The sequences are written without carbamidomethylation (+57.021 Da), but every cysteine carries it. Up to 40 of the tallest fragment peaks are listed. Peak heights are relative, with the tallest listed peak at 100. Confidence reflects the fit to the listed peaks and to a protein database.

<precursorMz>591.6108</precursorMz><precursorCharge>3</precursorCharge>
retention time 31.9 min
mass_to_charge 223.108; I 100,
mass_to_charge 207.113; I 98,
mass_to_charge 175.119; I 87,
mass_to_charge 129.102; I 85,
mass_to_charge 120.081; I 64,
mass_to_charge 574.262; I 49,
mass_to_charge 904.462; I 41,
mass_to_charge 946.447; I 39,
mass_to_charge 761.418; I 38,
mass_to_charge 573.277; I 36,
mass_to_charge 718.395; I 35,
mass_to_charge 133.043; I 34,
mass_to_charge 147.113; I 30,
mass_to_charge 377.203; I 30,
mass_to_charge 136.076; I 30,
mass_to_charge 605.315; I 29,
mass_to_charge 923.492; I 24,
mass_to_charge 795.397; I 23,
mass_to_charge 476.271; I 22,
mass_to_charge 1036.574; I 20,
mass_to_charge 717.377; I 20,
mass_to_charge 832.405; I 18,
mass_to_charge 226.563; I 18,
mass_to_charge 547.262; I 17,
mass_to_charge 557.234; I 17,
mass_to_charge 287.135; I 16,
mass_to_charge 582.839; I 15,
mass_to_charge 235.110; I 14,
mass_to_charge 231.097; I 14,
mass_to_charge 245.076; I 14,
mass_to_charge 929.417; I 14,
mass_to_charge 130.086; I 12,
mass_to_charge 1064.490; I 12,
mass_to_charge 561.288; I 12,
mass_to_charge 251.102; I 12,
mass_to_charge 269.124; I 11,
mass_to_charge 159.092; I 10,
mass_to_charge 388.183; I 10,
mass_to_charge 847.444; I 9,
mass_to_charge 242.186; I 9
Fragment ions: 147.113 (y1 +K), 377.203 (y3 +TE), 476.271 (y4 +V), 605.315 (y5 +E), 718.395 (y6 +I), 847.444 (y7 +E), 904.462 (y8 +G), 1064.490 (y9 +C), 129.102 (y1-18), 130.086 (y1-17), 574.262 (y10-18^2), 269.124 (int. QGT-18), 287.135 (int. QGT), 120.081 (immonium F), 133.043 (immonium C(cam))
Suggested sequence: M(ox)KFQGTCGEIEVTEK (almost certain)
Chemical formula: C74H121N19O27S2; Theoretical neutral mass: 1771.8121 Da; Cleavages seen: 8 of 14; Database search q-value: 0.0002; Observed mass: 1771.811 Da; Order taken from the database: M1-T6, T13-E14

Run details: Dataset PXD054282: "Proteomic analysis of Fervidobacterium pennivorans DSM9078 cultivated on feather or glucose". The origin of the sample is Fervidobacterium pennivorans DSM 9078. Sample conditions: strain: DSM 9078; genome: CP003260. Proteins were cut into peptides with trypsin. Spectra were acquired on Orbitrap Exploris 480.